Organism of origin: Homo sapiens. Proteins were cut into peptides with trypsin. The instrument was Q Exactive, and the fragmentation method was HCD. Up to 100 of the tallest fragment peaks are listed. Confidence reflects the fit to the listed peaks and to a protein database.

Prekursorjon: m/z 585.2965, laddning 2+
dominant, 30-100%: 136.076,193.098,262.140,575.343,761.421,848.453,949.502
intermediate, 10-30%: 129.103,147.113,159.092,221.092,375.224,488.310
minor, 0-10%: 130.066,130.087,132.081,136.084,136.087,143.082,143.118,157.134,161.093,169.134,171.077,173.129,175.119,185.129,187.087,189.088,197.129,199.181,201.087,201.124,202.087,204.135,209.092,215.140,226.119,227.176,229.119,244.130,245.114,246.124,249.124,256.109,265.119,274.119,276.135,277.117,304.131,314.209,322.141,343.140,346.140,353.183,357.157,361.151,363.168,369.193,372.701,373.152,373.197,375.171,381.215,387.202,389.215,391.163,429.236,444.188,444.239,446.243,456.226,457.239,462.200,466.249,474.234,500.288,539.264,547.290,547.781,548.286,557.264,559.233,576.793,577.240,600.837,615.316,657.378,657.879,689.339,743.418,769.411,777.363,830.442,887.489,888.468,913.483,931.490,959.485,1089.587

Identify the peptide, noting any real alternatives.
GYTSWSLLDK 0.99

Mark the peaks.
  147.113 y1
  262.140 y2
  375.224 y3
  488.310 y4
  575.343 y5
  761.421 y6
  381.215 y6^2
  848.453 y7
  949.502 y8
  221.092 b2
  322.141 b3
  129.103 y1-18
  130.087 y1-17
  244.130 y2-18
  245.114 y2-17
  372.701 y6-17^2
  830.442 y7-18
  931.490 y8-18
  466.249 y8-18^2
  547.781 y9-18^2
  304.131 b3-18
  391.163 b4-18
  577.240 b5-18
  777.363 b7-18
  193.098 a2
  161.093 int TS-28
  171.077 int TS-18
  173.129 int SL-28
  189.088 int TS
  199.181 int LL-28
  201.124 int SL
  227.176 int LL
  229.119 int LD
  246.124 int SW-28
  256.109 int SW-18
  265.119 int YT
  274.119 int SW
  314.209 int SLL
  343.140 int SWS-18
  361.151 int SWS
  369.193 int WSL-18
  387.202 int WSL
  429.236 int SLLD
  462.200 int TSWS
  474.234 int SWSL
  500.288 int WSLL
  136.076 Imm-Y
  159.092 Imm-W
  548.286 y9-18^2+i

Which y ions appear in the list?
y1, y2, y3, y4, y5, y6, y7 and y8.

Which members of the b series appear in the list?
b2 and b3.